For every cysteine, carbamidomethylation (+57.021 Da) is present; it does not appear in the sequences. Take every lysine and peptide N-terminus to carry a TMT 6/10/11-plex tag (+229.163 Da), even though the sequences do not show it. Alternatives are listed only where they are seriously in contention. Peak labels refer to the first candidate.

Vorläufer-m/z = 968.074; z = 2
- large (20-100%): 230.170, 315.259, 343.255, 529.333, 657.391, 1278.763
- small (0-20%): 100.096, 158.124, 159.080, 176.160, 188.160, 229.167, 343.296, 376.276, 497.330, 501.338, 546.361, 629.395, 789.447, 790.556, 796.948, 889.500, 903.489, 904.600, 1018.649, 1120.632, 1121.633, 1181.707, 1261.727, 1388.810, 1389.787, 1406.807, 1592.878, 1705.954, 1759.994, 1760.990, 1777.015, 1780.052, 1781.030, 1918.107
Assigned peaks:
- y1 +K, 376.276
- y3 +GK, 790.556
- y4 +N, 904.600
- y5 +N, 1018.649
- y6 +Y, 1181.707
- y7 +P, 1278.763
- y8 +Q, 1406.807
- y9 +W, 1592.878
- y9++, 796.948
- b1 +L, 343.255
- b2 +W, 529.333
- b3 +Q, 657.391
- y7-NH3, 1261.727
- y8-NH3, 1389.787
- a1, 315.259
- a2, 501.338
- a3, 629.395
- PYNNGK internal, 903.489
- whole tag, 230.170
Peptide call: LWQPYNNGKK
Match probability: 99%
Modifications: only the fixed ones
Matched intensity: 80%
Bonds covered: 8 of 9
Source protein: Reelin (RELN, P78509)
Position in protein: 1926-1935
Organism: Homo sapiens
Residues whose order the peaks leave open: G8-K9

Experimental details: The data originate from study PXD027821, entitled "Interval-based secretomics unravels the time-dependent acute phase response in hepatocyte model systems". The sample analysed here came from Homo sapiens. Sample conditions: material: secretome (cell culture supernatant). The sample was digested using trypsin. Analysis was carried out on Q Exactive.